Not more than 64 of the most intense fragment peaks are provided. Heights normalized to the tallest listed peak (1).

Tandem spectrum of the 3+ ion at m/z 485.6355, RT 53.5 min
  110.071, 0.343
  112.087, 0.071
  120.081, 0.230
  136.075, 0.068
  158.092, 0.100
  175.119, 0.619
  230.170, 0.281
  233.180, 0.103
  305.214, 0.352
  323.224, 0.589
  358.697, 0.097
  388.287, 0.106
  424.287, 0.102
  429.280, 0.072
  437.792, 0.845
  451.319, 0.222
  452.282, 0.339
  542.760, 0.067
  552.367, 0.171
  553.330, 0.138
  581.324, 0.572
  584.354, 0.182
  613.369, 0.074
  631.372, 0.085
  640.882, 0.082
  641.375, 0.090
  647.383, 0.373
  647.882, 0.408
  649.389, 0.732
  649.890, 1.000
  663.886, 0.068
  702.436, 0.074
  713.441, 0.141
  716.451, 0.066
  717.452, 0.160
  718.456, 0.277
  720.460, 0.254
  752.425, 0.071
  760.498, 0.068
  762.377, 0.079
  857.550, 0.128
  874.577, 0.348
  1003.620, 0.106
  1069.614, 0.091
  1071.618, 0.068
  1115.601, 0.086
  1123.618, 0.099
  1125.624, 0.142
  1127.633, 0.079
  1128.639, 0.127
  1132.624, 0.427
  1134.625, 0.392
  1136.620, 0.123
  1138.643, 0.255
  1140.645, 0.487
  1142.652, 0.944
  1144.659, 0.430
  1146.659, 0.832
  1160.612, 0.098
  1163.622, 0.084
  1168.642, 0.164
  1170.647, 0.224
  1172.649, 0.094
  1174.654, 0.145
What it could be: {"[TMTpro]-FEPGK[TMTpro]LR": "98%"}
Formula: C55[13C]14H113N13[15N]4O16
Calculated mass: 1453.8902 Da
Intensity explained: 27%
Bond coverage: 4 of 6
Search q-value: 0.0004
From protein: Calponin-1 (CNN1, P51911)
Location: 152-158
Protein's organism: Homo sapiens
Observed mass: 1453.885 Da
Ions assigned: 112.087 immonium R-NH3, 120.081 immonium F, 158.092 y1-NH3, 175.119 y1, 305.214 whole tag, 424.287 a1, 429.280 y5-NH3++, 437.792 y5++, 452.282 b1, 553.330 a2, 581.324 b2, 584.354 b5++, 760.498 y4-NH3, 857.550 y5-NH3, 874.577 y5, 1003.620 y6

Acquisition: The sample was prepared from Homo sapiens. Proteins were digested with trypsin. Acquisition details: instrument Orbitrap Exploris 480, fragmentation HCD.